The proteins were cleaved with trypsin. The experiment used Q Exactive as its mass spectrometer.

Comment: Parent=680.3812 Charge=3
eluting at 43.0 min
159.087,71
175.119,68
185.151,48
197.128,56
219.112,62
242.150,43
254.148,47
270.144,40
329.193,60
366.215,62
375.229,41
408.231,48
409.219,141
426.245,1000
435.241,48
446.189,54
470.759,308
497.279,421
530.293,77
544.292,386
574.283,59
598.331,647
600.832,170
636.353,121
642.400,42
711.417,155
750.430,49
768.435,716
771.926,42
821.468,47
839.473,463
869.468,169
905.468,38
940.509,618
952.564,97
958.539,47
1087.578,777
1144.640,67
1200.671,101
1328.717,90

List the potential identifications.
ASGTEKPVVAFIAGLTAPPGR, 99%

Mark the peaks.
y4 at 426.245 | b11 at 1087.578 | y8 at 768.435 | y6 at 598.331 | b10 at 940.509 | y9 at 839.473 | y5 at 497.279 | b11^2 at 544.292 | b10^2 at 470.759 | b12^2 at 600.832 | b9 at 869.468 | y7 at 711.417 | y4-NH3 at 409.219 | b13^2 at 636.353 | b12 at 1200.671 | y10 at 952.564 | b14 at 1328.717 | y1 at 175.119 | int. AF at 219.112 | y3 at 329.193 | b6 at 574.283 | int. PV at 197.128 | b5 at 446.189 | y8-H2O at 750.430 | b9^2 at 435.241 | y9-H2O at 821.468 | int. IAG at 242.150 | b16^2 at 771.926 | int. TAP at 270.144

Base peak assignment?
The m/z 426.245 peak is y4, meaning the last 4 residues (PPGR), charge 1+.

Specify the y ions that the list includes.
y1, y3, y4, y5, y6, y7, y8, y9 and y10.

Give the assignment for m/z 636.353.
That's b13^2 at m/z 636.353, in other words the first 13 residues (ASGTEKPVVAFIA), charge 2+.

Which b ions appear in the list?
b5, b6, b9, b10, b11, b12, b13, b14 and b16.